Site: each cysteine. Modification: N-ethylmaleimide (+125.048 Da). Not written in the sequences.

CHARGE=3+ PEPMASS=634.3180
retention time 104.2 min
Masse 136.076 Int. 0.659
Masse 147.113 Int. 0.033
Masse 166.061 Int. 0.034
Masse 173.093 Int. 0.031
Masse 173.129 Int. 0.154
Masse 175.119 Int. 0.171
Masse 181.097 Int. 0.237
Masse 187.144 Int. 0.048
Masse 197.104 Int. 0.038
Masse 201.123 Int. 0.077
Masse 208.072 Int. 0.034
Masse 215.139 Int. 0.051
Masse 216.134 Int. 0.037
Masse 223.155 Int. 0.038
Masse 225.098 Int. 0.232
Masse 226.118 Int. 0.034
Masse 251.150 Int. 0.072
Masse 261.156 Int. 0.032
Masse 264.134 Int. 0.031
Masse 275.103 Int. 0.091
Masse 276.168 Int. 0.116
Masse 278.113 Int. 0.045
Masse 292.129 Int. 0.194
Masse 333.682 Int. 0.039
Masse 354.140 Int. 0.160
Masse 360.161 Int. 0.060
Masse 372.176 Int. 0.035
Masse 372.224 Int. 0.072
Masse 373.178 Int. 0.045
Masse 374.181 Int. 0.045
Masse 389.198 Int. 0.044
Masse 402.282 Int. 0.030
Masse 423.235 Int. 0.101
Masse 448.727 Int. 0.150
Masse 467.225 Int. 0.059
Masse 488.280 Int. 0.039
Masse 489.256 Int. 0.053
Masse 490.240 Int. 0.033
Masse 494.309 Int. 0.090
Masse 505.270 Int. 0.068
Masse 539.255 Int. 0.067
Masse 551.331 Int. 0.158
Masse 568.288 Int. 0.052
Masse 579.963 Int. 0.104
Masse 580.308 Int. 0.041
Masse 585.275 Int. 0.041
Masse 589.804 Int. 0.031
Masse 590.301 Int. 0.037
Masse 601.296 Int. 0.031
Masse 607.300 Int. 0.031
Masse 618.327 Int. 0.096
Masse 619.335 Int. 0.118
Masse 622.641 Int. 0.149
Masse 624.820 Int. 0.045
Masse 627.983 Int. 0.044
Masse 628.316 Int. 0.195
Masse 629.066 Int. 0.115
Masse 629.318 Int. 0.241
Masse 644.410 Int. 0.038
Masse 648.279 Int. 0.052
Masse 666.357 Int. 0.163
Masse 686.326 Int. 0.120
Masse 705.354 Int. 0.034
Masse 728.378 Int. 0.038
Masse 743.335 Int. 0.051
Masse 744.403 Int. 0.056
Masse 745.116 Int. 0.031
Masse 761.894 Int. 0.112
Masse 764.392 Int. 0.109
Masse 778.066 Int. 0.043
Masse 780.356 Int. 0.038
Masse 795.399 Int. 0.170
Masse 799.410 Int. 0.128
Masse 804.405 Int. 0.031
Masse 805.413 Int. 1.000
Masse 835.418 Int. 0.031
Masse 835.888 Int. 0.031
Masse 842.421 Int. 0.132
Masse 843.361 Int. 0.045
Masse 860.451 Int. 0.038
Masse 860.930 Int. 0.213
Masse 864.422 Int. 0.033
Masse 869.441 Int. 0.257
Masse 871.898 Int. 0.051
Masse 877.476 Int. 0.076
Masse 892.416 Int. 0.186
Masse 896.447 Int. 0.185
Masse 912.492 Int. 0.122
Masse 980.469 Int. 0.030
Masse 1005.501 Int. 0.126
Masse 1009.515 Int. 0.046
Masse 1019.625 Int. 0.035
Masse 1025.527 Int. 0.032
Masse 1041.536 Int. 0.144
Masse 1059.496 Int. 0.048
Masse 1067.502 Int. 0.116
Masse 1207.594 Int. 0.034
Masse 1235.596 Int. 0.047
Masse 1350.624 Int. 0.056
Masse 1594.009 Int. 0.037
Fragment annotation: y1 +R = 175.119, y2 +T = 276.168, y3 +F = 423.235, y4 +K = 551.331, y5 +D = 666.357, y5++ = 333.682, y6 +E = 795.399, y7 +T = 896.447, y7++ = 448.727, y8++ +I = 505.270, y11++ +RDE = 705.354, y12++ +I = 761.894, y13++ +S = 805.413, y14++ +Q = 869.441, y14+++ = 579.963, b2 +YQ = 292.129, b7 = 892.416, b8 +I = 1005.501, b10 +TE = 1235.596, b11 +D = 1350.624, y6-H2O++ = 389.198, y14-NH3++ = 860.930, b2-NH3 = 275.103, a2 = 264.134, a7 = 864.422, a10 = 1207.594, precursor-H2O+++ = 628.316, internal SI-CO = 173.129, internal IT-CO = 187.144, internal SI = 201.123, internal IT = 215.139, imm. Y = 136.076
First choice: YQSIRDEITEDKFTR, probability 99%
Mods: none; Formula: C82H129N23O29; Precursor error: -0.3 ppm; Matched intensity: 53%; Cleavages seen: 12 of 14; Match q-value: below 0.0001; Species: Drosophila melanogaster; Precursor neutral mass: 1899.932 Da

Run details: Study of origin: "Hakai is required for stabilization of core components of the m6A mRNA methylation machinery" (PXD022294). Organism of origin: Drosophila melanogaster. Digestion was done with trypsin. How were the spectra acquired? On Q Exactive Plus, using HCD.